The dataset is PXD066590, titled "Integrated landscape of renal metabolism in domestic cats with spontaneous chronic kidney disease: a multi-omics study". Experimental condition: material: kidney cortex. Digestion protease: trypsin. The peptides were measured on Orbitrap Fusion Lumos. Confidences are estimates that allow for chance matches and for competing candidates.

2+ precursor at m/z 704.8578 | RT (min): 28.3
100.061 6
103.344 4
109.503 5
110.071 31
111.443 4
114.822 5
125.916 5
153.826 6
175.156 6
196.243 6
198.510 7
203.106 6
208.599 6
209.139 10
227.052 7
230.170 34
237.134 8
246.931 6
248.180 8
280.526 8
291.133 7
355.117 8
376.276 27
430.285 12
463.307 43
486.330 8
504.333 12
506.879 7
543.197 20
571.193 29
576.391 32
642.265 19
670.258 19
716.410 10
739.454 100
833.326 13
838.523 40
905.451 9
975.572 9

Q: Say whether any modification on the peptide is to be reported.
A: Yes, it has carbamidomethylation on C4 and a TMT 6/10/11-plex tag on K10.

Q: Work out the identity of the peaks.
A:
376.28	y1
463.31	y2
576.39	y3
739.45	y4
838.52	y5
975.57	y6
571.19	b5
670.26	b6
833.33	b7
543.20	a5
642.27	a6
209.14	int HV-CO
237.13	int HV
355.12	int GC[Carbamidomethyl]H
110.07	imm. H
230.17	cleaved tag

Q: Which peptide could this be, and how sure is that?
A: TDGC[Carbamidomethyl]HVYLSK[TMT6plex] - high, 99%

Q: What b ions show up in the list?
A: b5, b6 and b7.

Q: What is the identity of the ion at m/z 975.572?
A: m/z 975.572 corresponds to y6, i.e. the last 6 residues (HVYLSK), charge 1+.

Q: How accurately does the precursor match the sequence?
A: The error is -0.6 ppm, given a calculated m/z of 704.8582.

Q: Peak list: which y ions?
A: y1, y2, y3, y4, y5 and y6.